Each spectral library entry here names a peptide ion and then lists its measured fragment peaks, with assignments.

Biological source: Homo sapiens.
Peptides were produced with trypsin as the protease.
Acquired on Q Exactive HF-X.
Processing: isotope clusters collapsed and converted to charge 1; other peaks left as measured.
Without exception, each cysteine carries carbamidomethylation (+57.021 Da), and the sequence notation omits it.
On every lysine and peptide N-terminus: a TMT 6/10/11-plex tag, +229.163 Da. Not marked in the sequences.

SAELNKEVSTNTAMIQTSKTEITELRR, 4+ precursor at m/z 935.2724
(175.119 10.5) y1
(230.171 7.2) whole tag
(248.181 1.6)
(317.203 1.4) b1
(376.276 1.8)
(444.305 1.4) y3
(517.283 1.6) b3
(1101.669 1.5) b6
(1144.667 1.2)
(1202.717 1.1) a7
(1230.711 5.0) b7
(1301.788 1.2) a8
(1329.780 3.5) b8
(1344.746 3.8)
(1416.815 1.7) b9
(1631.907 1.8) b11
(1732.957 1.3) b12
(1803.989 3.3) b13
(1935.031 2.5) b14
(2409.306 2.6) y19
(2508.374 1.9) y20
(2647.345 6.1)
(2786.444 2.8)
(2804.487 18.5)
(2951.606 1.6) b21
(3221.797 1.6) y24
(3294.780 2.1) b24
(3406.827 2.7)
(3406.853 2.0)
(3423.827 2.5)
(3423.851 5.1)
(3491.901 1.4)
(3502.905 1.2)
(3508.907 3.2)
(3519.931 4.4)
(3536.935 4.3)
(3545.929 3.9) b26-H2O
(3563.947 23.9) b26
(3580.952 33.7)
(3660.037 2.6)
(3678.042 11.6)
(3694.052 14.7)
(3704.036 5.3)
(3721.055 35.5)
(3738.091 100.0) parent
Certainty: 99%

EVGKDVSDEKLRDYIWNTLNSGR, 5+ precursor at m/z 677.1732
(110.071 8.9)
(120.081 12.0)
(136.076 3.9) imm. Y
(158.093 4.6) y1-NH3
(159.092 17.5) imm. W
(175.119 6.9) y1
(230.171 15.5) whole tag
(248.181 10.6)
(319.173 5.3) y3
(359.213 4.8) b1
(376.276 5.9)
(416.189 4.6) y4-NH3
(433.216 23.5) y4
(546.300 13.9) y5
(647.348 13.1) y6
(673.773 9.1) parent-NH3^5+
(673.971 14.7) parent-NH3^5+ isotope
(674.171 14.7) parent-NH3^5+ 2nd isotope
(674.371 9.1) parent-NH3^5+ 3rd isotope
(674.573 3.9)
(761.390 13.7) y7
(947.470 7.1) y8
(987.589 17.0) b5
(1086.656 3.7) b6
(1223.617 3.7) y10
(1288.720 23.2) b8
(1353.834 5.2)
(1397.271 3.7)
(1499.865 6.7)
(1775.018 5.8) b10
(2002.100 7.0)
(2094.135 24.0) y15
(2142.206 21.1) b13-NH3
(2159.230 31.1) b13
(2250.270 3.6)
(2278.274 5.1)
(2294.301 4.9) a14
(2305.269 11.6) b14-NH3
(2322.296 16.4) b14
(2374.331 3.7)
(2395.262 8.3) y18
(2407.383 15.5) a15
(2418.358 3.6) b15-NH3
(2435.381 23.8) b15
(2464.339 3.4)
(2578.379 7.5)
(2593.467 17.1) a16
(2621.458 18.9) b16
(2707.498 5.4) a17
(2718.485 3.8) b17-NH3
(2735.503 45.4) b17
(2790.537 4.3)
(2808.556 12.9) a18
(2818.541 14.7) b18-H2O
(2836.547 16.1) b18
(2904.620 3.5)
(3023.636 5.4) y22
(3050.577 5.1)
(3063.679 3.8) b20
(3067.597 18.6)
(3152.685 6.9)
(3206.698 21.3)
(3210.702 5.1)
(3224.718 100.0)
Certainty: 99%

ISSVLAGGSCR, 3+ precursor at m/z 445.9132
(110.071 15.6)
(112.087 2.6) imm. R-NH3
(120.081 21.3)
(133.043 5.8) imm. C(cam)
(157.134 6.7) internal LA-CO
(158.092 5.8) y1-NH3
(175.119 15.6) y1
(185.129 3.3) internal LA
(201.098 3.0)
(214.125 4.2)
(230.170 59.9) whole tag
(248.070 3.8) internal SC
(248.181 9.6)
(249.665 3.4)
(287.081 2.4)
(313.243 2.8)
(315.259 7.7) a1
(318.123 13.1) y2-NH3
(330.270 2.4)
(331.218 2.8)
(335.149 5.5) y2
(343.254 16.0) b1
(376.276 17.3)
(405.155 3.8) y3-NH3
(418.250 2.8)
(422.182 5.8) y3
(430.285 22.2) b2
(462.175 3.0) y4-NH3
(473.329 7.1)
(479.203 18.9) y4
(480.312 2.4)
(487.308 5.4)
(489.323 16.7) a3
(499.308 30.6) b3-H2O
(517.318 100.0) b3
(519.198 7.2) y5-NH3
(532.291 3.2)
(533.297 5.7)
(536.224 91.7) y5
(549.319 6.8)
(550.323 9.9)
(563.302 4.8)
(570.382 4.6)
(586.377 2.3)
(588.392 36.8) a4
(590.234 3.7) y6-NH3
(598.376 17.2) b4-H2O
(607.262 68.1) y6
(615.380 4.3)
(616.387 88.2) b4
(630.359 2.8)
(705.430 5.4)
(706.433 8.1)
(717.496 5.2)
(720.345 9.2) y7
(729.471 19.5) b5
(802.432 8.6)
(862.559 91.5)
(890.554 20.2)
(939.491 11.0)
(961.566 6.8)
(1004.607 3.1)
(1032.564 3.0)
(1076.594 8.5)
Certainty: 99%